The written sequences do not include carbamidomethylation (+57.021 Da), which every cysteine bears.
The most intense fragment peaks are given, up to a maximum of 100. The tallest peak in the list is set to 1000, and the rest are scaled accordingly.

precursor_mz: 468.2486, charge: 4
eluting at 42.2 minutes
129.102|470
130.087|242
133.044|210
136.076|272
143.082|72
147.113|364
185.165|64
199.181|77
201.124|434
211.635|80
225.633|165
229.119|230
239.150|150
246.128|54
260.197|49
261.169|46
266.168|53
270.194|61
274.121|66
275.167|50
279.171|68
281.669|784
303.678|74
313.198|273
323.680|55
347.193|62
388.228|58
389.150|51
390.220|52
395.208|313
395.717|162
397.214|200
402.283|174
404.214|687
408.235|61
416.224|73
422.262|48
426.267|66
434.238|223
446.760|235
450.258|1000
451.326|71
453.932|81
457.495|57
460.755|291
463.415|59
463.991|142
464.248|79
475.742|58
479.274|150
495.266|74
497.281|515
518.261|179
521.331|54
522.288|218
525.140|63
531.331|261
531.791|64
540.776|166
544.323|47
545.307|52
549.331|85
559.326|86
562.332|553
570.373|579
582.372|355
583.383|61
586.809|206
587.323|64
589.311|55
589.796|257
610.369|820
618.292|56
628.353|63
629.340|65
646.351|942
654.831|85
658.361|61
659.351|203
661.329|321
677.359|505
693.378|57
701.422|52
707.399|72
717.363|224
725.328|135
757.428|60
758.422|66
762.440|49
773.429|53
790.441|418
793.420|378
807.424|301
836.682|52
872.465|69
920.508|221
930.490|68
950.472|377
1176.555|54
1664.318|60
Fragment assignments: 450.26 is b3 | 281.67 is y5++ | 404.21 is b7++ | 562.33 is y5 | 677.36 is y6 | 129.10 is a1 | 201.12 is y2-NH3 | 790.44 is y7 | 950.47 is y8 | 147.11 is y1 | 661.33 is y12++ | 395.21 is b7-H2O++ | 807.42 is b7 | 460.76 is b8++ | 313.20 is b2 | 130.09 is y1-NH3 | 229.12 is internal-LD | 920.51 is b8 | 133.04 is imm. C(cam) | 659.35 is y6-H2O | 540.78 is b9++ | 225.63 is b3++ | 395.72 is y7++ | 463.99 is p-NH3++++ | 654.83 is b11++ | 549.33 is b4 | 303.68 is b5++ | 416.22 is internal-SRTA | 274.12 is internal-LC | 347.19 is b6++ | 475.74 is y8++ | 693.38 is b6 | 589.31 is y10++ | 246.13 is internal-LC-CO | 521.33 is a4 | 773.43 is y7-NH3 | 545.31 is y5-NH3 | 389.15 is internal-CLD | 275.17 is b4++ | 422.26 is a3 | 544.32 is y5-H2O
Match: [Carbamyl]-LRHVGSNLCLDSRTAK (prob. 99%)
PTMs: carbamylation on the N-terminus | Molecular formula: C76H132N28O25S | Monoisotopic mass: 1868.9639 Da | Bond coverage: 11 of 15 | Taxon: Homo sapiens | Residues whose order the peaks leave open: L1-R2, S12-A15
Likely interfering peptide: VRPGSLFDEVRK, 3+, precursor 468.27. Ions: 402.28 is y3 | 497.28 is b5 | 610.37 is b6 | 646.35 is y5 | 793.42 is y6 | 872.47 is b8

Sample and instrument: Sample organism: Homo sapiens. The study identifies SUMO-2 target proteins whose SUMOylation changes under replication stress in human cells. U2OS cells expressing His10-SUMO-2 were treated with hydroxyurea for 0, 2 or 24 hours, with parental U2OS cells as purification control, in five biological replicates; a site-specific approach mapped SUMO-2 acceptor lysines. Sample conditions: strain: U2OS; treatment: hydroxyurea; time: 2 h; extract: His10-SUMO-2 conjugate purification (denaturing). Digested with trypsin. Fragment ions were generated by HCD.